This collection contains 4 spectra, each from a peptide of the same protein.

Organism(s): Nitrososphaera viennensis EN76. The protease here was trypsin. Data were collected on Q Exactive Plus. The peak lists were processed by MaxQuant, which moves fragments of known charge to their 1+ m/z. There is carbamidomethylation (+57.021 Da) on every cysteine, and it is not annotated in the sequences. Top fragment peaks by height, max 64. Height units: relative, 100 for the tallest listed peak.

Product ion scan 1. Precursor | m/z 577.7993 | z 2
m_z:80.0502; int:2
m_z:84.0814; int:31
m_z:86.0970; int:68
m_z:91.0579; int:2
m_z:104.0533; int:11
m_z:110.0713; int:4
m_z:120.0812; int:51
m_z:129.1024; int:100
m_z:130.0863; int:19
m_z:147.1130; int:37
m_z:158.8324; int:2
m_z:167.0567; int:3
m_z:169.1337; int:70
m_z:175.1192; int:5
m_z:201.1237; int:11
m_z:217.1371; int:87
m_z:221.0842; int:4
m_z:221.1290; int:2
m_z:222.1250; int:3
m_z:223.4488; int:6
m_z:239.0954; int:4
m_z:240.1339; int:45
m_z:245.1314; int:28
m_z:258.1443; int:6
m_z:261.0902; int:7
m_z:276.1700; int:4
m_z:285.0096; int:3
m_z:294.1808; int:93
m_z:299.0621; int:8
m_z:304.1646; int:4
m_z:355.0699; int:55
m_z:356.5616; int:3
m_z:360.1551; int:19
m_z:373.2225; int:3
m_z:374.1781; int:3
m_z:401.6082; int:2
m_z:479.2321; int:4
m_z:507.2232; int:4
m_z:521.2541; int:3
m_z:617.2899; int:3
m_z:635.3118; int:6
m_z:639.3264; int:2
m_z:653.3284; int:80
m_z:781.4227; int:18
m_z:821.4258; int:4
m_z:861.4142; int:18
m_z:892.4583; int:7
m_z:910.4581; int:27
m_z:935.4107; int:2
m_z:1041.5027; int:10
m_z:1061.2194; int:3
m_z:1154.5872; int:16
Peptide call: LMEKPFDFK (prob. 0.99)
Peak identities:
ion	m/z
y1+	147.1130
y2+	294.1808
y5+	653.3284
y6+	781.4227
y7+	910.4581
y8+	1041.5027
y8++	521.2541
b2+	245.1314
b3+	374.1781
b7+	861.4142
y1-H2O+	129.1024
y1-NH3+	130.0863
y2-H2O+	276.1700
y5-H2O+	635.3118
y7-H2O+	892.4583
a2+	217.1371
p+	1154.5872
internal-EK-H2O	240.1339
internal-EK	258.1443
internal-ME	261.0902
internal-PFD	360.1551
internal-KPF	373.2225
internal-PFDF	507.2232
imm. K-NH3	84.0814
imm. L/I	86.0970
imm. M	104.0533
imm. F	120.0812

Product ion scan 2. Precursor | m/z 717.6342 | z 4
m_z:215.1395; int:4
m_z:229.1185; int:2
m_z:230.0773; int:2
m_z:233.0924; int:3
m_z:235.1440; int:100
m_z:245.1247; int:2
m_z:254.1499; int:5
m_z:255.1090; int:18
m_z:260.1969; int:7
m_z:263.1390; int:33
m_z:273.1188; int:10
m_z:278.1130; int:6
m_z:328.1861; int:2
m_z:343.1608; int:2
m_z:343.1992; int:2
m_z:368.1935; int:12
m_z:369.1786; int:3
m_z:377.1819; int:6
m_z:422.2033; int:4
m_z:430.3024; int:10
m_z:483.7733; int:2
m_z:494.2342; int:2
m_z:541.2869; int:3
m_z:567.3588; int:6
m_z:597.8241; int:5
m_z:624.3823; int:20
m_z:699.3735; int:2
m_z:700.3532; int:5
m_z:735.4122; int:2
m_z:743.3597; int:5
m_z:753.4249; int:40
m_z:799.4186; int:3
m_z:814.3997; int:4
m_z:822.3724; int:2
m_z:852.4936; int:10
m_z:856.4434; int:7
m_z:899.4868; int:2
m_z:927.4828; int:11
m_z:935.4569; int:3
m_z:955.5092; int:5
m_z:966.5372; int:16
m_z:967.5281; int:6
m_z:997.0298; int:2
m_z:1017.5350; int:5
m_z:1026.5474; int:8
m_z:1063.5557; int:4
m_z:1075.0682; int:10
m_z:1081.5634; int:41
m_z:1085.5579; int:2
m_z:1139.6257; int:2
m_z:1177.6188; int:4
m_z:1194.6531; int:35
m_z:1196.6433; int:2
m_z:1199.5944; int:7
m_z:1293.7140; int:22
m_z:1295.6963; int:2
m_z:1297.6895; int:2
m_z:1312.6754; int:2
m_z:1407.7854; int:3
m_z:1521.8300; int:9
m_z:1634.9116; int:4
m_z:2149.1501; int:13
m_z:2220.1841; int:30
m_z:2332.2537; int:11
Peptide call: VYNGTLAGVDDKLDIVLDNVEGHGILK (prob. 0.99)
Peak identities:
ion	m/z
y2+	260.1969
y4+	430.3024
y5+	567.3588
y6+	624.3823
y7+	753.4249
y8+	852.4936
y9+	966.5372
y9++	483.7733
y10+	1081.5634
y10++	541.2869
y11+	1194.6531
y11++	597.8241
y12+	1293.7140
y14+	1521.8300
y15+	1634.9116
y18++	997.0298
y20+	2149.1501
y21+	2220.1841
b2+	263.1390
b3+	377.1819
y7-H2O+	735.4122
y10-H2O+	1063.5557
y11-NH3+	1177.6188
a2+	235.1440
internal-TL	215.1395
internal-LD	229.1185
internal-DN	230.0773
internal-NGT-H2O	255.1090
internal-NGT	273.1188
internal-YN	278.1130
internal-DIV	328.1861
internal-LDN	343.1608
internal-GTLA	343.1992

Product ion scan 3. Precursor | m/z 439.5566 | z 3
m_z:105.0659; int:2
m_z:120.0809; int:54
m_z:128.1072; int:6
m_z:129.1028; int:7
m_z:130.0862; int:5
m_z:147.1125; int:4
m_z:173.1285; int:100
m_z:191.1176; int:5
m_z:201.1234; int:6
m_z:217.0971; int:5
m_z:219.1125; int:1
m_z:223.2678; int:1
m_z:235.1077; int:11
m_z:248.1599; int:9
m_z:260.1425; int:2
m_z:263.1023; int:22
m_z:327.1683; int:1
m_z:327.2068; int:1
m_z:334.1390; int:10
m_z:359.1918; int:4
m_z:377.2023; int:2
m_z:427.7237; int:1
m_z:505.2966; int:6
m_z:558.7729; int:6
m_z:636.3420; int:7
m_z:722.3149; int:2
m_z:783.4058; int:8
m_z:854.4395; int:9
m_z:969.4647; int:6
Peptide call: SIFDAFMKETK (prob. 0.99)
Peak identities:
ion	m/z
y1+	147.1125
y2+	248.1599
y3+	377.2023
y4+	505.2966
y5+	636.3420
y6+	783.4058
y7+	854.4395
y7++	427.7237
y8+	969.4647
y9++	558.7729
b2+	201.1234
y1-H2O+	129.1028
y1-NH3+	130.0862
y3-H2O+	359.1918
a2+	173.1285
internal-AF-CO	191.1176
internal-AF	219.1125
internal-FD-CO	235.1077
internal-MK	260.1425
internal-FD	263.1023
internal-FDA	334.1390
imm. F	120.0809

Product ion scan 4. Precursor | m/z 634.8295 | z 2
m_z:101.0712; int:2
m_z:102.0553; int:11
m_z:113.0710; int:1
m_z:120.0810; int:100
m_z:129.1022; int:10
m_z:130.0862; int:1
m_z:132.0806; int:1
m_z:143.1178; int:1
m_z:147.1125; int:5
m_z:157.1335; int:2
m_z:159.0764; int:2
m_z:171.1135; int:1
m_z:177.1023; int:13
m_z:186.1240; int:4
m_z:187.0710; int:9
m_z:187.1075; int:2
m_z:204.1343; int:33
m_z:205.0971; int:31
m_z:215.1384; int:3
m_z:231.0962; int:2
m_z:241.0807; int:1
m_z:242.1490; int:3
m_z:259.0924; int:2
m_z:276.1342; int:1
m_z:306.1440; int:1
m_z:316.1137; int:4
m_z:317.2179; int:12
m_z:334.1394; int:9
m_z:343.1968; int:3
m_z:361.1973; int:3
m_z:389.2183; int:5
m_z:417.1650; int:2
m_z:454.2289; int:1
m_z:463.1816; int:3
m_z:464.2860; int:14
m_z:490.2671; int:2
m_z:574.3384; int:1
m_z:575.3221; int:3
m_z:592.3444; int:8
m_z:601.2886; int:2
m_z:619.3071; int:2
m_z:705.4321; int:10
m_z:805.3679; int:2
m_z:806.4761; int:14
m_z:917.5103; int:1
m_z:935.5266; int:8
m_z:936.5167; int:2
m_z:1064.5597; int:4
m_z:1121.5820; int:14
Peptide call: FGEETLQFIGK (prob. 0.99)
Peak identities:
ion	m/z
y1+	147.1125
y2+	204.1343
y3+	317.2179
y4+	464.2860
y5+	592.3444
y6+	705.4321
y7+	806.4761
y8+	935.5266
y9+	1064.5597
y10+	1121.5820
b2+	205.0971
b3+	334.1394
b4+	463.1816
b7+	805.3679
y1-H2O+	129.1022
y1-NH3+	130.0862
y2-H2O+	186.1240
y2-NH3+	187.1075
y5-NH3+	575.3221
y8-H2O+	917.5103
a2+	177.1023
a3+	306.1440
internal-IG-CO	143.1178
internal-GE-CO	159.0764
internal-IG	171.1135
internal-GE	187.0710
internal-TL	215.1384
internal-ET	231.0962
internal-EE-H2O	241.0807
internal-LQ	242.1490
internal-EE	259.0924
internal-QF	276.1342
internal-GEE	316.1137
internal-TLQ	343.1968
internal-LQF	389.2183
internal-TLQF	490.2671
imm. Q	101.0712
imm. E	102.0553
imm. F	120.0810

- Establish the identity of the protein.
  Putative Sm-like ribonucleoprotein, core (Modular protein) (NVIE_022540, A0A060HMY4).

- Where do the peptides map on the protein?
  FGEETLQFIGK (73-83), VYNGTLAGVDDKLDIVLDNVEGHGILK (94-120), LMEKPFDFK (133-141), SIFDAFMKETK (190-200).

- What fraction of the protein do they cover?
  They cover 28% of the protein, 58 of its 205 residues.